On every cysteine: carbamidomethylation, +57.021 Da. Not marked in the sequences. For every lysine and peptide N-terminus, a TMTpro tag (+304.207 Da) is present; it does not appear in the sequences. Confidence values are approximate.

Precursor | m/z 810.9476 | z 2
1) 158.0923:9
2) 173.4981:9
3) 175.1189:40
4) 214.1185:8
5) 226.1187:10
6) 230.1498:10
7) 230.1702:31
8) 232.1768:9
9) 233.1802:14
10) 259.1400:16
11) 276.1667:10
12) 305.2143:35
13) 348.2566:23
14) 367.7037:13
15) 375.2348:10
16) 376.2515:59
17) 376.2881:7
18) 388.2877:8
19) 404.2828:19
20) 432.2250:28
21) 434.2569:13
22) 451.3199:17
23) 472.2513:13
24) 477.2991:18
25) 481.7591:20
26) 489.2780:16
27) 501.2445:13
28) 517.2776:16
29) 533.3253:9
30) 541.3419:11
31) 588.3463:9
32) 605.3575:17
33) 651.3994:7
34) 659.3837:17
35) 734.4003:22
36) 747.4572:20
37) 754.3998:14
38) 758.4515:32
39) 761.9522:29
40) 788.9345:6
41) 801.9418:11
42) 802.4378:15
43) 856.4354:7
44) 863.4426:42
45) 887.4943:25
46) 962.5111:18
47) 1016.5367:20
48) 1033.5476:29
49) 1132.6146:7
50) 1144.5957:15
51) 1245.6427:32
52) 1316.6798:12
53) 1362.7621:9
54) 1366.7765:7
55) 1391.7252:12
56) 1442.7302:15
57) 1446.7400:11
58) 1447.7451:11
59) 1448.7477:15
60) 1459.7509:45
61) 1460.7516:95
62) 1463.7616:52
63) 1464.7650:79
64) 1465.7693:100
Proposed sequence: ATQEEVAVNVTR
Confidence in the match: confident
Modified residues: only the fixed ones
Chemical formula: C62[13C]7H118N18[15N]2O24
Calculated mass: 1619.8803 Da
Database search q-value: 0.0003
Protein: Dedicator of cytokinesis 9 (Dock9, F1LSM8)
Taxon: Rattus norvegicus
Measured neutral mass: 1619.881 Da
Stretches of unproven order: none
Peaks accounted for:
y1-NH3: 158.09
y1: 175.12
y2-NH3: 259.14
y2: 276.17
tag ion: 305.21
a1: 348.26
y3: 375.23
b1: 376.25
y4-NH3: 472.25
b2: 477.30
y4: 489.28
y5: 588.35
b3: 605.36
y6: 659.38
b4: 734.40
y7: 758.45
p-H2O^2: 801.94
p-NH3^2: 802.44
b5: 863.44
y8: 887.49
b6: 962.51
y9: 1016.54
b7: 1033.55
b8: 1132.61
y10: 1144.60
y11: 1245.64

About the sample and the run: The material is from Rattus norvegicus. The sample: material: whole brain. Cleavage enzyme: trypsin. Instrument: Orbitrap Fusion, HCD.